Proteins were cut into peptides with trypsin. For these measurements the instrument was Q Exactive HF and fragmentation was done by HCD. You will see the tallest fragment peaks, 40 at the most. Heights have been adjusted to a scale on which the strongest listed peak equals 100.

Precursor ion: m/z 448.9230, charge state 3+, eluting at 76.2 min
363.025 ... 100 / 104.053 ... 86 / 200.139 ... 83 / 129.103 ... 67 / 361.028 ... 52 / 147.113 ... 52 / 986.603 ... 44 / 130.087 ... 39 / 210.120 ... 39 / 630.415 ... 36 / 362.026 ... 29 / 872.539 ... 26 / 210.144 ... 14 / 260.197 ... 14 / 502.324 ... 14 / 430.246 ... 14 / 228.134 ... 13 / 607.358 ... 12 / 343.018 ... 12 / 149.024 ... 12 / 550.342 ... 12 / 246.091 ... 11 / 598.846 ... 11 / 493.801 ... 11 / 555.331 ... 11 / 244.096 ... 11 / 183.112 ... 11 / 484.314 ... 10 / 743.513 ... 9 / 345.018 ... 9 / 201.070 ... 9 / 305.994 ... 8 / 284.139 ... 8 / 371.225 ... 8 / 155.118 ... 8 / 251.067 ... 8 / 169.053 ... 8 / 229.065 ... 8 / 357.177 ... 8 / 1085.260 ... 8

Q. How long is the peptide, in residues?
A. It contains 11 residues.

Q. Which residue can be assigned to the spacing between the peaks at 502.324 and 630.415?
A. Difference 128.091, in line with lysine (K) (residue mass 128.095).

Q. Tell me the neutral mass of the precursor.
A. Neutral mass = 3 × (m/z − 1.00728) = 1343.747 Da.

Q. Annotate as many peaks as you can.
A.
104.053	imm(M)
129.103	y1-H2O
130.087	y1-NH3
147.113	y1
200.139	internal NI-CO
228.134	internal NI
229.065	b2-NH3
246.091	b2
260.197	y2
357.177	internal INE
484.314	y4-H2O
493.801	y8++
502.324	y4
550.342	y9++
598.846	y10-NH3++
607.358	y10++
630.415	y5
743.513	y6
872.539	y7
986.603	y8

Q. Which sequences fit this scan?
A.
1) MNINEIKELLK (0.99)

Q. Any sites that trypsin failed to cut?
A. The sequence shows 1: after K7.